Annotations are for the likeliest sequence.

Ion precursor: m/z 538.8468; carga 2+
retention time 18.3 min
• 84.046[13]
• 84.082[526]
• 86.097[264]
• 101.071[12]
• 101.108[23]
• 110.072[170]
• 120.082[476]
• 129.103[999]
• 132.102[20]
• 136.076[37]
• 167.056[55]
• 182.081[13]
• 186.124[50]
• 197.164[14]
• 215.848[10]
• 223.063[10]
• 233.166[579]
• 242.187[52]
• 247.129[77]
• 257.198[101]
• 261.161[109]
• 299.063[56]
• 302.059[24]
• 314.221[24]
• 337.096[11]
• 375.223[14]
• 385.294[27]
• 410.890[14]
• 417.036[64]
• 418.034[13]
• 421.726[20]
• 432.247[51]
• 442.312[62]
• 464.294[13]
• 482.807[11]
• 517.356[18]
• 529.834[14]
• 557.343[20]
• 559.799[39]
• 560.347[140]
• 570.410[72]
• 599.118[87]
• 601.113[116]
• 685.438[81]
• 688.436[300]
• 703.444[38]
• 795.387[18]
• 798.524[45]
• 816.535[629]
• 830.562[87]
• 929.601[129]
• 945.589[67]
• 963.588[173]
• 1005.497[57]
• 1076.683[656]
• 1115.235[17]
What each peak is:
132.102 y1
247.129 y2
375.223 y3
432.247 y4
560.347 y5
688.436 y6
816.535 y7
929.601 y8
261.161 b2
517.356 b4
830.562 b7
945.589 b8
798.524 y7-H2O
314.221 b5-H2O++
685.438 b6-NH3
464.294 b8-H2O++
233.166 a2
529.834 precursor-H2O++
1076.683 precursor
186.124 internal-KG
242.187 internal-LK
257.198 internal-KK
385.294 internal-KKK
442.312 internal-KKKG
84.082 immonium K-NH3
86.097 immonium L/I
101.108 immonium K
120.082 immonium F
Leading candidate: FLKKKGKDL
Match probability: 0.99
Mods: none
Elemental formula: C51H89N13O12
Calculated mass: 1075.6754 Da
Error: +3.4 ppm
Intensity explained: 68%
Cleavages seen: 8 of 8
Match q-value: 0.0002
Protein match: Son of sevenless homolog 2 (SOS2, Q07890)
Location: 945-953
Organism: Homo sapiens
Measured neutral mass: 1075.679 Da

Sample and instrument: Taxon: Homo sapiens. The sample: extract: MHC class I immunoprecipitated peptides. Measurement was carried out with no protease digestion. Mass spectrometer: orbitrap.